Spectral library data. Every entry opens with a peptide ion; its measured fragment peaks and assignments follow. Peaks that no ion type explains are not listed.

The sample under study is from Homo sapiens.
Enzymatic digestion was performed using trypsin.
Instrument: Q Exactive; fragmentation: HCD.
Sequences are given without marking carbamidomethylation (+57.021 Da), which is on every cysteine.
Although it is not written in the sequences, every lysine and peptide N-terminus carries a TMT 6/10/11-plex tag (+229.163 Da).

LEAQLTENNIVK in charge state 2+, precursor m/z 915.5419
229.093	2	int. NN
230.170	100	intact tag
315.259	20	a1+
329.145	2	int. EAQ
343.253	33	b1+
376.275	70	y1+
444.301	14	a2+
459.182	2	int. TENN
472.296	62	b2+
475.343	39	y2+
515.338	8	a3+
543.333	30	b3+
588.428	14	y3+
643.396	11	a4+
671.391	66	b4+
685.443	3	y4-NH3+
702.471	10	y4+
756.480	2	a5+
784.474	25	b5+
799.489	5	y5-NH3+
816.513	13	y5+
867.508	5	b6-H2O+
885.519	13	b6+
906.530	2	prec-H2O++
907.031	12	prec-NH3++
945.556	8	y6+
986.572	2	a7+
996.559	3	b7-H2O+
1014.565	16	b7+
1046.604	18	y7+
1128.614	10	b8+
1159.685	7	y8+
1225.627	2	b9-NH3+
1242.647	18	b9+
1270.729	3	y9-NH3+
1287.747	5	y9+
1338.710	2	b10-NH3+
1355.734	11	b10+
1358.786	7	y10+
1454.799	6	b11+
1455.807	8	b11+ iso1
1487.823	8	y11+
Probability correct: 99%

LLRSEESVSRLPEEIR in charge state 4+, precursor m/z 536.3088
158.093	17	y1-NH3+
175.119	76	y1+
227.104	10	int. PE
230.170	91	intact tag
271.177	8	y2-NH3+
288.203	100	y2+
315.259	25	a1+
322.175	22	y5++
343.253	37	b1+
356.146	18	int. PEE
417.247	22	y3+
456.340	18	b2+
462.935	49	b10+++
479.283	17	b6++
522.798	34	b7++
572.334	18	b8++
575.994	47	b13+++
593.333	36	y10++
615.847	18	b9++
619.008	46	b14+++
643.341	84	y5+
657.857	36	y11++
682.447	8	b4-NH3+
685.385	50	b10-NH3++
756.428	28	y6+
765.895	22	y13++
811.494	8	b5-NH3+
Probability correct: 99%

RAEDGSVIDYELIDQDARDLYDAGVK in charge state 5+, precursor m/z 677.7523
136.076	26	imm(Y)
230.170	49	intact tag
244.093	7	int. DQ
351.193	10	b4++
376.276	100	y1+
472.754	8	b7++
475.344	16	y2+
529.297	6	b8++
532.366	28	y3+
586.810	84	b9++
603.404	13	y4+
668.343	14	b10++
701.376	6	b4+
718.431	9	y5+
732.863	53	b11++
789.404	17	b12++
847.931	7	y13++
944.500	6	b7+
1172.612	10	b9+
Probability correct: 99%

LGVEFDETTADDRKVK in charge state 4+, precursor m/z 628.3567
120.081	39	imm(F)
230.170	100	intact tag
263.102	12	int. FD
315.259	12	a1+
330.239	50	y4+++
343.254	27	b1+
368.581	73	y5+++
376.275	36	y1+
400.275	42	b2+
416.803	7	y3++
471.349	17	a3+
475.345	12	y2+
486.341	6	y4-NH3++
494.853	21	y4++
497.968	16	y9+++
499.343	48	b3+
540.981	35	y10+++
552.368	25	y5++
601.367	12	y6-NH3++
623.854	15	prec-H2O++++
624.104	17	prec-NH3++++
636.884	14	y7-NH3++
671.361	16	y13+++
687.407	15	y8-NH3++
695.924	21	y8++
737.938	5	y9-NH3++
746.449	26	y9++
775.454	10	b5+
801.961	6	y10-H2O++
810.968	22	y10++
868.477	12	y11++
890.481	65	b6+
942.016	18	y12++
991.525	9	a7+
1006.534	13	y13++
1019.520	15	b7+
1084.577	12	y15++
1407.686	11	b11+
Probability correct: 99%

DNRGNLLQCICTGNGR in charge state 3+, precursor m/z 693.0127
133.043	21	imm(C(cam))
158.092	25	y1-NH3+
175.119	31	y1+
230.170	92	intact tag
232.140	16	y2+
329.156	20	y3-NH3+
345.197	92	b1+
385.191	16	b5-NH3++
393.706	39	b5++
403.204	21	y4+
441.733	8	b6-NH3++
450.247	41	b6++
459.238	9	b2+
504.252	30	y5+
506.791	47	b7++
570.820	86	b8++
647.253	15	y6-NH3+
650.835	51	b9++
655.335	19	b4-NH3+
664.283	92	y6+
687.337	35	prec-NH3+++
707.378	26	b10++
769.380	100	b5-NH3+
777.366	49	y7+
787.394	11	b11++
858.405	17	y15-NH3++
866.920	77	y15++
871.493	15	a6+
882.463	43	b6-NH3+
899.489	22	b6+
937.398	84	y8+
995.541	17	b7-NH3+
1012.569	17	b7+
1048.430	40	y9-NH3+
1065.457	57	y9+
1123.602	8	b8-NH3+
1178.542	37	y10+
1291.621	14	y11+
1462.689	11	y13+
Probability correct: 99%

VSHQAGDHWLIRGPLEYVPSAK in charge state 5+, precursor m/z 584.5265
136.076	84	imm(Y)
157.097	10	int. PS-CO
159.092	12	imm(W)
185.092	12	int. PS
230.170	54	intact tag
301.244	8	a1+
316.202	41	y4++
329.238	15	b1+
341.198	24	b4++
376.276	64	y1+
416.272	13	b2+
447.312	46	y2+
462.740	22	b7++
531.270	27	b8++
534.345	88	y3+
553.331	24	b3+
624.309	10	b9++
631.398	100	y4+
633.018	21	b15+++
676.031	58	b16+++
680.851	11	b10++
681.390	7	b4+
730.385	10	b17+++
752.426	8	b5+
924.474	28	b7+
1013.540	27	b16++
Probability correct: 99%